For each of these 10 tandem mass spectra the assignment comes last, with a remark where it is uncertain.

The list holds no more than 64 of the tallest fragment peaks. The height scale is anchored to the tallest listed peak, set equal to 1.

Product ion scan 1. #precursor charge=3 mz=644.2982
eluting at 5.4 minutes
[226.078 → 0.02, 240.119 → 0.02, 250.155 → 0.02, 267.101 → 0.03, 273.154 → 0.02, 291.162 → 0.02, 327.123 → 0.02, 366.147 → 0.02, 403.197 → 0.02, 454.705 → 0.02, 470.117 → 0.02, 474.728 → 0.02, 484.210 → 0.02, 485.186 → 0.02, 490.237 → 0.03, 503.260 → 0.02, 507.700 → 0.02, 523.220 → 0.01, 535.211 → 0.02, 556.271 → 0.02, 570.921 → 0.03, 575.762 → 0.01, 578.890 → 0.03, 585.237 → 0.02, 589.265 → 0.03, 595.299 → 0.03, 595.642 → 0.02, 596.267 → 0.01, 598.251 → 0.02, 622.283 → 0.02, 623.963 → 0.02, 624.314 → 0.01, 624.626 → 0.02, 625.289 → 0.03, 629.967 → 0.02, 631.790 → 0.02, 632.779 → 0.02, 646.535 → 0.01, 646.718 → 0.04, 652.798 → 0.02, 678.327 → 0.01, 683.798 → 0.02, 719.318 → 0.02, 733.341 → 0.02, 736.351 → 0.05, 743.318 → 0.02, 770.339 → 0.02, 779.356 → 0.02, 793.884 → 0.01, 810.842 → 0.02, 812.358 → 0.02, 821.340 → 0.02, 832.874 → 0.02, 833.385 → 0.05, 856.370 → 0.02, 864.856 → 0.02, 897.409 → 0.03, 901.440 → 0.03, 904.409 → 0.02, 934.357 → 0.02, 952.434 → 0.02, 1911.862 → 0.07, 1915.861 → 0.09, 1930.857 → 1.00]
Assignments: [(291.162, "y3"), (736.351, "y7"), (952.434, "y9"), (832.874, "y15²⁺"), (897.409, "y16²⁺"), (490.237, "b8²⁺"), (770.339, "b13²⁺"), (273.154, "y3-H2O"), (719.318, "y7-NH3"), (589.265, "b10-H2O²⁺")]
Interpretation: HEAEK[+57.0215]PETSENTETSGK (confidence 15%); alternatively HEAEKPE[+57.0215]TSENTETSGK (confidence 10%); alternatively HEAE[+57.0215]KPETSENTETSGK (confidence 10%); alternatively HE[+57.0215]AEKPETSENTETSGK (confidence 5%); alternatively none of these (confidence 60%)

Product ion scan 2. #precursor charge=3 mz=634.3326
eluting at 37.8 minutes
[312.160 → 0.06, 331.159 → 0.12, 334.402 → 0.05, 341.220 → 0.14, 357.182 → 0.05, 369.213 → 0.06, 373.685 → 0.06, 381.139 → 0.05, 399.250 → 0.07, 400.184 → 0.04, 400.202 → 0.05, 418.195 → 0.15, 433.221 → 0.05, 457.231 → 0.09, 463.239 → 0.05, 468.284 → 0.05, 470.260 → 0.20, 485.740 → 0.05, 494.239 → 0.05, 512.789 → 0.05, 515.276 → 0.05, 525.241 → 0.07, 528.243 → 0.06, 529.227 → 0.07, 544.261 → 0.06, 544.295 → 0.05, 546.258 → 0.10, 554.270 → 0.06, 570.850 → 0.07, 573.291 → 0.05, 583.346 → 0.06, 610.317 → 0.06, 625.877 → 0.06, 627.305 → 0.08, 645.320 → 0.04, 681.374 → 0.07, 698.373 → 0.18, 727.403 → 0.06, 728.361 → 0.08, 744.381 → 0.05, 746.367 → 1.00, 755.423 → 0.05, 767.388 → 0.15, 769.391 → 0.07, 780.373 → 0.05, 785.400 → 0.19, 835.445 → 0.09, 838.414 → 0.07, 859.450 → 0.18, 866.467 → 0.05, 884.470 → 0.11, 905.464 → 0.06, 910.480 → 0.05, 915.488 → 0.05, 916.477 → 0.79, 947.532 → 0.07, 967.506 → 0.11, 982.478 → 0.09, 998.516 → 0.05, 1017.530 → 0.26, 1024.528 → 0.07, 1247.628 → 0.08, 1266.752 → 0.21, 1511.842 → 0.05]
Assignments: [(331.159, "y3"), (418.195, "y4"), (546.258, "y5"), (746.367, "y7"), (373.685, "y7²⁺"), (859.450, "y8"), (916.477, "y9"), (1017.530, "y10"), (341.220, "b3"), (470.260, "b4"), (583.346, "b5"), (698.373, "b6"), (785.400, "b7"), (884.470, "b8"), (400.184, "y4-H2O"), (528.243, "y5-H2O"), (529.227, "y5-NH3"), (728.361, "y7-H2O"), (767.388, "b7-H2O"), (866.467, "b8-H2O"), (967.506, "b9-H2O"), (1024.528, "b10-H2O"), (457.231, "internal-VELD")]
Interpretation: LQVELDSVTGLLSQSDS[-18.0106]K (confidence 40%); alternatively LQVELDSVTGLLSQSD[-18.0106]SK (confidence 40%); alternatively LQVELDSVTGLLSQS[-18.0106]DSK (confidence 10%)
Protein: Myosin-9 (Myh9, Q8VDD5)

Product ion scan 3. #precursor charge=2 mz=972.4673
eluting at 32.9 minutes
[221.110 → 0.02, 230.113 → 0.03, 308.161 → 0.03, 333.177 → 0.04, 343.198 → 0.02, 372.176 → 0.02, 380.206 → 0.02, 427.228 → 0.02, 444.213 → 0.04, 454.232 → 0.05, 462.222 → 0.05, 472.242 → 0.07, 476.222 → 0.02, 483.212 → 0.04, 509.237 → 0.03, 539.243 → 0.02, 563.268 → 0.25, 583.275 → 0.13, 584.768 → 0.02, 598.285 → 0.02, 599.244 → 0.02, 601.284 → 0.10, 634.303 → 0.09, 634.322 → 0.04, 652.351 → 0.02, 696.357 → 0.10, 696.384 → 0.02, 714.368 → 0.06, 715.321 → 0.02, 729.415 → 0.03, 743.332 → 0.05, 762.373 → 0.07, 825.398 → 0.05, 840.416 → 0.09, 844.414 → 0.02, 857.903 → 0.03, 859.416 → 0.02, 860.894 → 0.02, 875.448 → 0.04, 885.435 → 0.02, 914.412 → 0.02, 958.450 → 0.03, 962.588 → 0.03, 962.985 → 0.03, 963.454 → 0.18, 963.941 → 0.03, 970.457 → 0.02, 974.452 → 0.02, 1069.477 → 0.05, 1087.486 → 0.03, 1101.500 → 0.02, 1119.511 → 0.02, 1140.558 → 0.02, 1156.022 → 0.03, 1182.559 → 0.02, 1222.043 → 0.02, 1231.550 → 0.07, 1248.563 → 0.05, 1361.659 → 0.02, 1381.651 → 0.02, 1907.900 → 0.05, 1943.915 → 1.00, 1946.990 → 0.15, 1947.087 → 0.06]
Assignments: [(333.177, "y3"), (462.222, "y4"), (563.268, "y5"), (634.303, "y6"), (762.373, "y7"), (875.448, "y8"), (1119.511, "y10"), (1248.563, "y11"), (1361.659, "y12"), (857.903, "y15²⁺"), (230.113, "b2"), (343.198, "b3"), (472.242, "b4"), (583.275, "b5"), (696.357, "b6"), (825.398, "b7"), (1069.477, "b9"), (1182.559, "b10"), (1381.651, "b12"), (444.213, "y4-H2O"), (1101.500, "y10-H2O"), (1231.550, "y11-NH3"), (454.232, "b4-H2O"), (963.454, "p-H2O²⁺"), (963.941, "p-NH3²⁺"), (1943.915, "p"), (483.212, "internal-EE[-18.0106]LE")]
Interpretation: TQLEE[-18.0106]LEDELQATEDAK (confidence 60%); alternatively TQLEELE[-18.0106]DELQATEDAK (confidence 10%); alternatively TQLE[-18.0106]ELEDELQATEDAK (confidence 5%); alternatively TQLEELEDE[-18.0106]LQATEDAK (confidence 5%); alternatively none of these (confidence 20%)

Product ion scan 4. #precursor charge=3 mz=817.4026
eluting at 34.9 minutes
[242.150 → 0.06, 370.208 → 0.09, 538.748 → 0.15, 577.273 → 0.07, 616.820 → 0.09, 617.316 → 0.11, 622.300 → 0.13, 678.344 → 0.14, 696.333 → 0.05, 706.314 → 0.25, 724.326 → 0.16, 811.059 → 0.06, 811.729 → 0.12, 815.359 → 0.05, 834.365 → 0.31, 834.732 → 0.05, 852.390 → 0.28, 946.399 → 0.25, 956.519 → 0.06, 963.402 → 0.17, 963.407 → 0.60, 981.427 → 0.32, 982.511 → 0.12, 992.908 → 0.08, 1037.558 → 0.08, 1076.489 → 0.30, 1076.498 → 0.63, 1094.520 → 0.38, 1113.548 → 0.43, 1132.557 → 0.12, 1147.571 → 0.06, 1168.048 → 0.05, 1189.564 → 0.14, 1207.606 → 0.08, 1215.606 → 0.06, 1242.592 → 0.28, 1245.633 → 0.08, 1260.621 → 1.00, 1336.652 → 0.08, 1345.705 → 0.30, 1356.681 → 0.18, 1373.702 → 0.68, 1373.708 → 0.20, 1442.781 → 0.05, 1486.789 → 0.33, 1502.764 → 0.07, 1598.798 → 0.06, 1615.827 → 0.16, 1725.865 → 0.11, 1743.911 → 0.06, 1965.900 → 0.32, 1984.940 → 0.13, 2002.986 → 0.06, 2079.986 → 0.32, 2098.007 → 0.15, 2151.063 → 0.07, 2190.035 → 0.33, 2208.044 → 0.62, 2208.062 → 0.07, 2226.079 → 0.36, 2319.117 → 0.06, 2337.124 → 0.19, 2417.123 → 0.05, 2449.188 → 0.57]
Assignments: no assignments
Interpretation: unknown

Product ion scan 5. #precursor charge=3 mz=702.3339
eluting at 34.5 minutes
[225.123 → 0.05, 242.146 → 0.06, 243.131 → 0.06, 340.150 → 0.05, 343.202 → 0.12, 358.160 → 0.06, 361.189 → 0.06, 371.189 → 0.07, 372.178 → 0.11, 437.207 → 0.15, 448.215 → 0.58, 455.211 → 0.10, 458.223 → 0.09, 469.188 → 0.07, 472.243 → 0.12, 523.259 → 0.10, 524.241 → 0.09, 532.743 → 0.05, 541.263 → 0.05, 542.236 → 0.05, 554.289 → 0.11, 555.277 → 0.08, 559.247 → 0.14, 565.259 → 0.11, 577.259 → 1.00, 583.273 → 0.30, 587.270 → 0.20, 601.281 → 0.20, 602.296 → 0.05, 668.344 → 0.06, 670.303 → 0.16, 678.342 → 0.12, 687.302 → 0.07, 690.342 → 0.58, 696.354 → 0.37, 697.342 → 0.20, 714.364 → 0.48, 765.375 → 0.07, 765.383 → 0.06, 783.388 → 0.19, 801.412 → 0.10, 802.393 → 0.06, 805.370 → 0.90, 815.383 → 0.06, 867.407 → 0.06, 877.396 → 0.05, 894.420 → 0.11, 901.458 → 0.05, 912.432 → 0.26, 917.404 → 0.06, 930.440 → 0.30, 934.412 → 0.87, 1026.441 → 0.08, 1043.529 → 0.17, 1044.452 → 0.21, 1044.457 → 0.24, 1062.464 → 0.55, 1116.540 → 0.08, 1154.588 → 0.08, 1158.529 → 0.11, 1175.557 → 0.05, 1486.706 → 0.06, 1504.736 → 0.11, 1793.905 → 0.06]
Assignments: [(361.189, "y2"), (448.215, "y3"), (577.259, "y4"), (690.342, "y5"), (805.370, "y6"), (934.412, "y7"), (1062.464, "y8"), (1175.557, "y9"), (1504.736, "y12"), (867.407, "y14²⁺"), (243.131, "b2"), (372.178, "b3"), (601.281, "b5"), (714.364, "b6"), (801.412, "b7"), (930.440, "b8"), (1043.529, "b9"), (559.247, "y4-H2O"), (1044.457, "y8-H2O"), (1158.529, "y9-NH3"), (687.302, "y11-H2O²⁺"), (1486.706, "y12-H2O"), (225.123, "b2-H2O"), (455.211, "b4-H2O"), (583.273, "b5-H2O"), (696.354, "b6-H2O"), (697.342, "b6-NH3"), (783.388, "b7-H2O"), (912.432, "b8-H2O"), (340.150, "internal-EDL-H2O"), (358.160, "internal-EDL"), (458.223, "internal-QISE"), (472.243, "internal-LETQ")]
Interpretation: ELETQISELQEDLESE[+57.0215]R (confidence 70%); alternatively none of these (confidence 30%)

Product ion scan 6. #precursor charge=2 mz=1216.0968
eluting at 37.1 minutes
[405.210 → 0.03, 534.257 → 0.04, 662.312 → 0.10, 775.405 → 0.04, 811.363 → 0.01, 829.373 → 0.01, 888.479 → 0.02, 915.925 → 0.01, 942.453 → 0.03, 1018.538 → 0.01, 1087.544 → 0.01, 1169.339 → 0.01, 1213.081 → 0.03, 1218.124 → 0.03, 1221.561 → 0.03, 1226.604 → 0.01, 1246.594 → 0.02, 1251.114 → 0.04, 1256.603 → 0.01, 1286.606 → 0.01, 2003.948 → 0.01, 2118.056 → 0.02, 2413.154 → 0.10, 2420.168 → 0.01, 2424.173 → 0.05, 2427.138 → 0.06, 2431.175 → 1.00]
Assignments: [(405.210, "y3"), (534.257, "y4"), (662.312, "y5"), (775.405, "y6"), (888.479, "y7"), (2003.948, "y16"), (1087.544, "y18²⁺"), (829.373, "b8"), (942.453, "b9"), (1286.606, "b12"), (811.363, "b8-H2O"), (2431.175, "p")]
Interpretation: DAAGLE[+57.0215]SQLQDTQELLQEETR (confidence 55%); alternatively [+57.0215]-DAAGLESQLQDTQELLQEETR (confidence 15%); alternatively none of these (confidence 30%)

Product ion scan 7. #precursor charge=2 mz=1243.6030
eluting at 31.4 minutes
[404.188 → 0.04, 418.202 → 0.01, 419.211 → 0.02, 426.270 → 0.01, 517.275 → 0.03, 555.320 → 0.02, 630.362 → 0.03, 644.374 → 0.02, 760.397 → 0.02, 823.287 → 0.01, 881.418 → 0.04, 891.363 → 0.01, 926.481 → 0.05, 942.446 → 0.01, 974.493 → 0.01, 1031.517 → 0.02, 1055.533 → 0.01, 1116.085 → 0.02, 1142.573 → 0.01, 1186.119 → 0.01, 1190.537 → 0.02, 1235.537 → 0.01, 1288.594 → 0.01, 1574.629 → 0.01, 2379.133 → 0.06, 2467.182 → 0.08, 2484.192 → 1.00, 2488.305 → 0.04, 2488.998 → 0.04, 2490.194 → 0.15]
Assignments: [(404.188, "y3"), (517.275, "y4"), (630.362, "y5"), (974.493, "y8"), (1031.517, "y9"), (1288.594, "y11"), (426.270, "b4"), (555.320, "b5"), (926.481, "b8"), (1055.533, "b9")]
Interpretation: IAQLEEELEE[+14.0157]EQGNTELINDR (confidence 20%); alternatively IAQLEEELEEE[+14.0157]QGNTELINDR (confidence 20%); alternatively none of these (confidence 60%)

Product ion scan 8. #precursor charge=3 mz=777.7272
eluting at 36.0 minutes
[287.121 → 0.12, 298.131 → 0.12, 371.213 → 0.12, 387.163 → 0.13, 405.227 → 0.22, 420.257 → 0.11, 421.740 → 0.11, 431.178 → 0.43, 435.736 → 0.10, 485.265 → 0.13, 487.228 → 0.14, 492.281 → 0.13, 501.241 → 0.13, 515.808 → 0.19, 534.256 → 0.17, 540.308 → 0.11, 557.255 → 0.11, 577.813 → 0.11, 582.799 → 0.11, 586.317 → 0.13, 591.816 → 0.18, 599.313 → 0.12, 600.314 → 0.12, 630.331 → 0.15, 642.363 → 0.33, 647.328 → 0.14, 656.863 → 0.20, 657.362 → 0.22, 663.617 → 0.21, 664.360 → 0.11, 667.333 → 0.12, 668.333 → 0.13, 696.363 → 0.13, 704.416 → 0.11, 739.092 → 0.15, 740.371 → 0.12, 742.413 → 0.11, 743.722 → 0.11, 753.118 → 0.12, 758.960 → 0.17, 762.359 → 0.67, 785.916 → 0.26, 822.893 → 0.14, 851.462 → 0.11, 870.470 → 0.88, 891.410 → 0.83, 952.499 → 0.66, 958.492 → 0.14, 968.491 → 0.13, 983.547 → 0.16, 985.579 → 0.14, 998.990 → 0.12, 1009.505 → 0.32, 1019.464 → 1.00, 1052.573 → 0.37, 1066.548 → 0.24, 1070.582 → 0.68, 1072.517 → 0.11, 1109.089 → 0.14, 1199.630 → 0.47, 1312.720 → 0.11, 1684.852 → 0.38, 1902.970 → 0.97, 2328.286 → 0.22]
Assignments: [(534.256, "y4"), (647.328, "y5"), (762.359, "y6"), (891.410, "y7"), (1019.464, "y8"), (742.413, "b6"), (870.470, "b7"), (435.736, "b7²⁺"), (983.547, "b8"), (492.281, "b8²⁺"), (1070.582, "b9"), (1199.630, "b10"), (600.314, "b10²⁺"), (1312.720, "b11"), (656.863, "b11²⁺"), (1684.852, "b14"), (1052.573, "b9-H2O"), (998.990, "b17-NH3²⁺"), (657.362, "b11²⁺ 13C")]
Interpretation: IRELETQISELQEDLESE[+14.0157]R (confidence 40%); alternatively IRELETQISELQEDLE[+14.0157]SER (confidence 40%); alternatively none of these (confidence 20%)
Protein: Myosin-9 (Myh9, Q8VDD5)

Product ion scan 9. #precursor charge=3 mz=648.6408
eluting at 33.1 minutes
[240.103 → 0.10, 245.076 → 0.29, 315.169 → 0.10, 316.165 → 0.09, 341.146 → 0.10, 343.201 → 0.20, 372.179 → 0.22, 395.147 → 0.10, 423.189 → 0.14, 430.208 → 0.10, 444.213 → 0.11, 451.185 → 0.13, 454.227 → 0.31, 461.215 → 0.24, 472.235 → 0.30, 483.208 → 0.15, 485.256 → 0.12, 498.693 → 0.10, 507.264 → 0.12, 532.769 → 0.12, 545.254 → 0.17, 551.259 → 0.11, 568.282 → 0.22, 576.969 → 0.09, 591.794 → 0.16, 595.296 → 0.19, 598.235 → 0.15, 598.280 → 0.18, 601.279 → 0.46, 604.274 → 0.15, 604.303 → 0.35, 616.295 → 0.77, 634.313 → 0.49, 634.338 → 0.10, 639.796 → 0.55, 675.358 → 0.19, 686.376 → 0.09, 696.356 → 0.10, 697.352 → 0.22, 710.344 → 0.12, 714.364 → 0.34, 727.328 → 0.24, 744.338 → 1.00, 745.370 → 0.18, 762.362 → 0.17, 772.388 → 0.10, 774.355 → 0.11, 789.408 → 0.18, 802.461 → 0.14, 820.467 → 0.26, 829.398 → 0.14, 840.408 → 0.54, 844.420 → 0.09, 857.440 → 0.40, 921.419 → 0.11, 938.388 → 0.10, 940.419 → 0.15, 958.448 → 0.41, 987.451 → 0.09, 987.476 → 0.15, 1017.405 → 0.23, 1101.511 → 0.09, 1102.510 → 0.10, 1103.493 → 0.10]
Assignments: no assignments
Interpretation: unassigned

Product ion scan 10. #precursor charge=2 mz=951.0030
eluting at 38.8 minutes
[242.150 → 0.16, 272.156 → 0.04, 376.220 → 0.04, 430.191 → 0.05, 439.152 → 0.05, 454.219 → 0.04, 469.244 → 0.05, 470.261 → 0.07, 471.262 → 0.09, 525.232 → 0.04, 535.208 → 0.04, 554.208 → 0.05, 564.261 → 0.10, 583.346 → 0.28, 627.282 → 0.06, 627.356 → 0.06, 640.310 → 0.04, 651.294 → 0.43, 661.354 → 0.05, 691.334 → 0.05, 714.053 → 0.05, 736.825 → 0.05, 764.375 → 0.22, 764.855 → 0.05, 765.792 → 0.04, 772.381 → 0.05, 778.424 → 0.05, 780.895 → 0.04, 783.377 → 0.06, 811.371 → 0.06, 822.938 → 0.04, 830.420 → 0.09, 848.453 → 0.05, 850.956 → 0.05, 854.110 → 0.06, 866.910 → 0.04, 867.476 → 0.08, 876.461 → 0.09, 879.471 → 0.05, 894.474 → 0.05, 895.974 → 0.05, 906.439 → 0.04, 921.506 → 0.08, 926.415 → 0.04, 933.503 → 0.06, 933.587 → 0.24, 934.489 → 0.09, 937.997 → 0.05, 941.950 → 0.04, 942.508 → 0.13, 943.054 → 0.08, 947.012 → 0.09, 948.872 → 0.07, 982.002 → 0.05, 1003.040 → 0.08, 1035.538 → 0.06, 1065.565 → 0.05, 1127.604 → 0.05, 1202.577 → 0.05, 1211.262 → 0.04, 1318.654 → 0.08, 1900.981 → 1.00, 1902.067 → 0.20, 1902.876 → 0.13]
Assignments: [(564.261, "y5"), (651.294, "y6"), (764.375, "y7"), (934.489, "y9"), (1035.538, "y10"), (1318.654, "y13"), (780.895, "y15²⁺"), (830.420, "y16²⁺"), (242.150, "b2"), (470.261, "b4"), (583.346, "b5"), (772.381, "y15-NH3²⁺"), (848.453, "b8-H2O"), (1900.981, "p")]
Interpretation: LQVELD[-18.0106]SVTGLLSQSDSK (confidence 45%); alternatively LQVELDS[-18.0106]VTGLLSQSDSK (confidence 45%)
Protein: Myosin-9 (Myh9, Q8VDD5)

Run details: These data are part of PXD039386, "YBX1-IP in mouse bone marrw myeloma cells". In terms of species, the sample is from Mus musculus. Sample conditions: material: bone marrow myeloma cells; treatment: immunoprecipitation with anti-YBX1 antibody; extract: YBX1 immunoprecipitate, in-gel trypsin digest. Protease: trypsin. Fragment spectra were generated by CID and measured on Q Exactive HF.